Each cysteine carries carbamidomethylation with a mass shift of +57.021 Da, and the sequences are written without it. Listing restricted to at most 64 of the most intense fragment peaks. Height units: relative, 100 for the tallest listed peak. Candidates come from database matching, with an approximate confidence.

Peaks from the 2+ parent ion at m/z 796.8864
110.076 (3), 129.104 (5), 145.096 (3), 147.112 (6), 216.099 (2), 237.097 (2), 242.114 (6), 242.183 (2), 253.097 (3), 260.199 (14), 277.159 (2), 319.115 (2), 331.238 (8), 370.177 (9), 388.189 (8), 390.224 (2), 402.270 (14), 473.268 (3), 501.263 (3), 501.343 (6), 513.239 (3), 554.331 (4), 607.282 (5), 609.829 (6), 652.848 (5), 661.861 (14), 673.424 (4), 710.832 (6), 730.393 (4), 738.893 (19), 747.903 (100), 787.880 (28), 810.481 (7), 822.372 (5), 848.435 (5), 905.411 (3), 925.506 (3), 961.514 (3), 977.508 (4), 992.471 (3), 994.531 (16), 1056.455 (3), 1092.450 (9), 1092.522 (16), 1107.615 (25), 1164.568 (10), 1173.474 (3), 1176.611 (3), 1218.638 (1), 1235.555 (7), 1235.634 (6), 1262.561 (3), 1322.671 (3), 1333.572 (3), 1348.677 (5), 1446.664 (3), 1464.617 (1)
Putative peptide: ATSQIS[+79.9663]DHTAVAALK
ID confidence: 0.99
Formula: C64H110N19O26P
Precursor error: -1.5 ppm
Explained intensity: 76%
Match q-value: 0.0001
Measured neutral mass: 1591.758 Da
Residues the ladder does not order: A1-T2, S3-Q4, T9-A10
Assignments: y1 (147.11), y2 (260.20), y3 (331.24), y4 (402.27), y5 (501.34), y7 (673.42), y8 (810.48), y9 (925.51), y10 (1092.52), y13^2 (710.83), b4 (388.19), b5 (501.26), b10 (1092.45), b12 (1262.56), b13 (1333.57), b14 (1446.66), y1-H2O (129.10), y10-H3PO4 (994.53), y11-H3PO4 (1107.62), y13-H3PO4^2 (661.86), b3-H2O (242.11), b4-H2O (370.18), b8-H3PO4 (822.37), b11-H2O (1173.47), b12-H3PO4 (1164.57), b14-H3PO4 (1348.68), a2 (145.10), prec-H3PO4^2 (747.90), prec-H2O^2 (787.88), int. SQ (216.10)

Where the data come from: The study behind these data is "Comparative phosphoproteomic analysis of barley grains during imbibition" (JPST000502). Sample conditions: organism: Hordeum vulgare; strain: Golden Promise; material: embryo; extract: phosphopeptide enrichment (HAMMOC, titania). Enzyme: trypsin. Instrument | TripleTOF 5600.